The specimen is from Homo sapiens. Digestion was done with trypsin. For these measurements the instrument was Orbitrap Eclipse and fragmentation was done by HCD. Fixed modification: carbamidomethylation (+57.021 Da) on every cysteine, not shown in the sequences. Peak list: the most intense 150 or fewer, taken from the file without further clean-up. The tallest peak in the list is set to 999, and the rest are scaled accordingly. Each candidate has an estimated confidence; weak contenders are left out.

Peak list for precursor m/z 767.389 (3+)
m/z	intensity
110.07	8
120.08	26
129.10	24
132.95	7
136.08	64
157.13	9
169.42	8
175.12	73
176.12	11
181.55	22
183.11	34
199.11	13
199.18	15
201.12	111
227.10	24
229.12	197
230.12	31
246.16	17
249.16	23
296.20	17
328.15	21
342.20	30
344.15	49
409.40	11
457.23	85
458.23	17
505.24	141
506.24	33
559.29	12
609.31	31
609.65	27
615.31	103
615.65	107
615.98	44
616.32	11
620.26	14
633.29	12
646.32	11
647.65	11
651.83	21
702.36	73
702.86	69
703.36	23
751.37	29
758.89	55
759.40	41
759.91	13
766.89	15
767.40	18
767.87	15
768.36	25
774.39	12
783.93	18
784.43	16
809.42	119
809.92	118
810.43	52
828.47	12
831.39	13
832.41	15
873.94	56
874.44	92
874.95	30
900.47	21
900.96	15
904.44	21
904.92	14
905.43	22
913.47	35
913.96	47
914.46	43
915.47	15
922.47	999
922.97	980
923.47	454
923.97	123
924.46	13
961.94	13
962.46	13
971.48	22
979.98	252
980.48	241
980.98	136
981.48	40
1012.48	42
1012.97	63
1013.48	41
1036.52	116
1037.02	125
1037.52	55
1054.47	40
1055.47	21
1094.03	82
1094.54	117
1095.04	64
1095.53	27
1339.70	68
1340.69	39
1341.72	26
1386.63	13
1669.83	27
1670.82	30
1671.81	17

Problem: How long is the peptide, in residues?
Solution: It contains 19 residues.

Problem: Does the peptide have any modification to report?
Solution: No modifications to list.

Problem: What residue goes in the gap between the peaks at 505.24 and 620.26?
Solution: Here the gap is 115.02, a match for aspartate (D) with its residue mass of 115.03.

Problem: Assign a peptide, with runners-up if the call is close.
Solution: LDIDPETITWQRVLDTNDR
Match confidence: 0.99
Also possible: -

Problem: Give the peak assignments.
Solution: 175.12 (y1); 176.12 (y1 13C); 199.11 (internal PE-CO); 201.12 (a2); 227.10 (internal PE); 229.12 (b2); 230.12 (b2 13C); 328.15 (internal PET); 342.20 (b3); 344.15 (internal DID); 457.23 (b4); 458.23 (b4 13C); 505.24 (y4); 506.24 (y4 13C); 620.26 (y5); 651.83 (y10²⁺); 702.36 (y11²⁺); 702.86 (y11²⁺ 13C); 703.36 (y11²⁺ 13C2); 758.89 (y12²⁺); 759.40 (y12²⁺ 13C); 809.42 (y13²⁺); 809.92 (y13²⁺ 13C); 810.43 (y13²⁺ 13C2); 832.41 (y7); 873.94 (y14²⁺); 874.44 (y14²⁺ 13C); 874.95 (y14²⁺ 13C2); 913.47 (y15-H2O²⁺); 913.96 (y15-NH3²⁺); 914.46 (y15-NH3²⁺ 13C); 922.47 (y15²⁺); 922.97 (y15²⁺ 13C); 923.47 (y15²⁺ 13C2); 923.97 (y15²⁺ 13C3); 979.98 (y16²⁺); 980.48 (y16²⁺ 13C); 980.98 (y16²⁺ 13C2); 981.48 (y16²⁺ 13C3); 1036.52 (y17²⁺); 1037.02 (y17²⁺ 13C); 1094.03 (y18²⁺); 1094.54 (y18²⁺ 13C); 1095.04 (y18²⁺ 13C2); 1095.53 (y18²⁺ 13C3)

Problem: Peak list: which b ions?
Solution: b2, b3 and b4.